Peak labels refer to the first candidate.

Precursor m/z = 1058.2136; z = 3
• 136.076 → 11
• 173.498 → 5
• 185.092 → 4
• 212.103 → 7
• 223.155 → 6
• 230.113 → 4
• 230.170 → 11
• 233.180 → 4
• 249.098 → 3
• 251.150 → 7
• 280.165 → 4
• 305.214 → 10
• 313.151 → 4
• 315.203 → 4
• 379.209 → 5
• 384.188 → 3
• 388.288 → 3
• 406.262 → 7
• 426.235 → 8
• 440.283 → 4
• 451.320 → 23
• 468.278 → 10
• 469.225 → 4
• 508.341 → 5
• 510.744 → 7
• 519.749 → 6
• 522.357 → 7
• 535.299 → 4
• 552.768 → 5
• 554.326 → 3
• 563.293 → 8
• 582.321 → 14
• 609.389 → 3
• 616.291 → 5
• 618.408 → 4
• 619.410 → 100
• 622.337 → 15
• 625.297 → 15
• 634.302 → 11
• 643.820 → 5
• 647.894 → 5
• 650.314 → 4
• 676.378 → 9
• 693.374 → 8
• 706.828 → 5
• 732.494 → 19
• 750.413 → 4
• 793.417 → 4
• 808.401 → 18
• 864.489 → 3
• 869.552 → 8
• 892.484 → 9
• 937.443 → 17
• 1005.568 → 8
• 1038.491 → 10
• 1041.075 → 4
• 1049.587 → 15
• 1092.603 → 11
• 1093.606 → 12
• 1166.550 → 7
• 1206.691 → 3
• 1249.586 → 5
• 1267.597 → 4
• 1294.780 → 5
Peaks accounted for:
ion	m/z
y(1)+	451.320
y(2)+	522.357
y(3)+	619.410
y(4)+	732.494
y(5)+	869.552
y(9)+	1294.780
y(9)++	647.894
b(1)+	406.262
b(3)+	622.337
b(4)+	693.374
b(5)+	808.401
b(6)+	937.443
b(7)+	1038.491
b(8)+	1166.550
b(9)+	1267.597
b(9)-H2O+	1249.586
internal-PS	185.092
internal-TQ-H2O	212.103
internal-HL-CO	223.155
internal-TQ	230.113
internal-HL	251.150
internal-LQH	379.209
internal-PSLQ	426.235
internal-PSLQH	563.293
internal-PSLQHL	676.378
imm(Y)	136.076
cleaved tag	305.214
Peptide call: (+304.21)-TTDADETQTYYGVEPSLQHLPAK(+304.21) [99%]
Elemental formula: C128[13C]14H220N30[15N]4O47
Calculated mass: 3171.6221 Da
Explained intensity: 60%
Backbone bonds with an ion: 14 of 22
From protein: Ermin (Ermn, Q5RJL0)
Organism: Rattus norvegicus

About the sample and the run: Taxon: Rattus norvegicus. Recorded for this sample: material: whole brain. The peptides result from digestion with trypsin. Recorded with HCD fragmentation (instrument: Orbitrap Fusion).